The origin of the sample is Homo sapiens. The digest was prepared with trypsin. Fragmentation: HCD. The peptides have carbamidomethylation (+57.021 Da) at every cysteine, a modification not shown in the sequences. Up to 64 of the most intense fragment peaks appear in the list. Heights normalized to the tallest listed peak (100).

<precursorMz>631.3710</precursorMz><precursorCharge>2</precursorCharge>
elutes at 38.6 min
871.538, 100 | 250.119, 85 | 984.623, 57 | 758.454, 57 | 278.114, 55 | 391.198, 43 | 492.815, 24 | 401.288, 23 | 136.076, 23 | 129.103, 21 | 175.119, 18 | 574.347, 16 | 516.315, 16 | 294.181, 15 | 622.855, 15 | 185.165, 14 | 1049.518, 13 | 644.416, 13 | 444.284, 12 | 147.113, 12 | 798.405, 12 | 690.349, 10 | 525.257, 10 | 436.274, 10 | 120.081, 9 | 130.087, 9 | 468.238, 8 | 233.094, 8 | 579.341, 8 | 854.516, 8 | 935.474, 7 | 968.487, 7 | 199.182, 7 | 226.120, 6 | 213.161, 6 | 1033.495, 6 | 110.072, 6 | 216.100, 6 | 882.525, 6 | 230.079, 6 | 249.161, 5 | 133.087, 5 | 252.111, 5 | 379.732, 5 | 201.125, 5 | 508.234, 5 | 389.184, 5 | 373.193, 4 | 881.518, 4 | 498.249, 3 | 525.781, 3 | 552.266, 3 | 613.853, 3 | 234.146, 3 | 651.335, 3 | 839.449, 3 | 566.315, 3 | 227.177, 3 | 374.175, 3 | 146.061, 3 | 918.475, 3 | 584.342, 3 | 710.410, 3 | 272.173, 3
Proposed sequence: NYIINKDILR (confident)
Modified residues: none | Formula: C57H96N16O16 | Calculated mass: 1260.7190 Da | Explained intensity: 67% | Bond coverage: 8 of 9 | Organism: Homo sapiens | Measured neutral mass: 1260.727 Da | Residues whose order the peaks leave open: none
Annotation:
136.076 → immonium Y
175.119 → y1
199.182 → internal II-28
227.177 → internal II
250.119 → a2
278.114 → b2
374.175 → b3-17
379.732 → y6^2+
391.198 → b3
401.288 → y3
436.274 → y7^2+
492.815 → y8^2+
516.315 → y4
574.347 → y9^2+
622.855 → precursor-17^2+
644.416 → y5
758.454 → y6
854.516 → y7-17
871.538 → y7
984.623 → y8